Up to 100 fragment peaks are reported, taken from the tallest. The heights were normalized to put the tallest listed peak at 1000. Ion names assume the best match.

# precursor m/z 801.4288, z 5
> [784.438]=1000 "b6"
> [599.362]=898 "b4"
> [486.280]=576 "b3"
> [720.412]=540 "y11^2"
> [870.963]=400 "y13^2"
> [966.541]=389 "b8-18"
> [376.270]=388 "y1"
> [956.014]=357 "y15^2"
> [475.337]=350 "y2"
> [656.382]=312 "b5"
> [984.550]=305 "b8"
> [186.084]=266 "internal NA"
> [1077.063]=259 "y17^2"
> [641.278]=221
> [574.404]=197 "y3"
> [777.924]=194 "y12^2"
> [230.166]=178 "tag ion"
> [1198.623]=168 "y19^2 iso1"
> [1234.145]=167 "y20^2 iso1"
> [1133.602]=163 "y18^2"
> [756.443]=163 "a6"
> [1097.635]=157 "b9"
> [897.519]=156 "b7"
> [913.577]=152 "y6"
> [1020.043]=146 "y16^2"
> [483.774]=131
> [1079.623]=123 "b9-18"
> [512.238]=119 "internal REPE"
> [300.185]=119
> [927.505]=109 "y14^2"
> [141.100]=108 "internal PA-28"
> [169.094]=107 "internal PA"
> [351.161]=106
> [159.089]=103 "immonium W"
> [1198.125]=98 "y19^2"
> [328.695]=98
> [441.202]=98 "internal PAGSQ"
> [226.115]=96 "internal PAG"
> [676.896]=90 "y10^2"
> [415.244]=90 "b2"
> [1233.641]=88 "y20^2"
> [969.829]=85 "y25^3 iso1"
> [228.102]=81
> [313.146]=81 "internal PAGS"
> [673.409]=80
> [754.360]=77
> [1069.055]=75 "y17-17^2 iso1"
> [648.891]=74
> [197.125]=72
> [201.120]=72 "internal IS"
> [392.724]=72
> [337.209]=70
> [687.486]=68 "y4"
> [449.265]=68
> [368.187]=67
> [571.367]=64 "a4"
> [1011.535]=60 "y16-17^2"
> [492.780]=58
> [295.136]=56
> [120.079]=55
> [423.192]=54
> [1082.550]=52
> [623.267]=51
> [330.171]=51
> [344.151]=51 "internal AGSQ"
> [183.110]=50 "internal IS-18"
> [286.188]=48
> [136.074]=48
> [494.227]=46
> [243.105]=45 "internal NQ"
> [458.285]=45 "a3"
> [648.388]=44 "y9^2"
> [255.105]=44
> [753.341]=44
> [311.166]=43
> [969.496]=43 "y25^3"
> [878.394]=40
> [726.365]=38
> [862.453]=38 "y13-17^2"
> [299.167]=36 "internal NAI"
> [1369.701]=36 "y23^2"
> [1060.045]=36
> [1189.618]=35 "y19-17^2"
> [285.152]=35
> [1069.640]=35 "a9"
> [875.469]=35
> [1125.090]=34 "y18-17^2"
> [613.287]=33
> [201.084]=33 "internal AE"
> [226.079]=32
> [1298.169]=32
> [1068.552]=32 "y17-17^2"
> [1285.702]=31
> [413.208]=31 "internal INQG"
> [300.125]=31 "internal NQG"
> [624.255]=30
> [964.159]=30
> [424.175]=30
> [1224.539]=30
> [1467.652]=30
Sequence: [+229.1629]-ANAIGQISLPAGSQAEINQGLWN[+0.9840]SGPREPEIVVK[+229.1629] (confidence 99%)
PTMs: a TMT 6/10/11-plex tag on the N-terminus, deamidation on N23 and a TMT 6/10/11-plex tag on K34; Chemical formula: C171[13C]8H290N46[15N]2O55; Calculated monoisotopic mass: 4002.1580 Da; Intensity explained: 81%; Protein: G protein-regulated inducer of neurite outgrowth 3 (Gprin3, Q8BWS5); Position in protein: 454-487; Protein's organism: Mus musculus; Observed mass: 4002.108 Da

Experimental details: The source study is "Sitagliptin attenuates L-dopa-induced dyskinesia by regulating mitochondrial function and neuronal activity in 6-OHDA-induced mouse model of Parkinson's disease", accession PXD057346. Organism: Mus musculus. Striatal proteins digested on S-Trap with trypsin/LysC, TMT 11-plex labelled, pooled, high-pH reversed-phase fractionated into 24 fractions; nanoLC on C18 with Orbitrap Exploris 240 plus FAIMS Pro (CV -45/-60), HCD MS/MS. Experimental condition: run type: fraction series; material: striatum; mixed conditions: vehicle + L-dopa and sitagliptin + L-dopa; fraction: fraction 05. Enzyme: trypsin. Which instrument and fragmentation? Orbitrap Exploris 240 and HCD.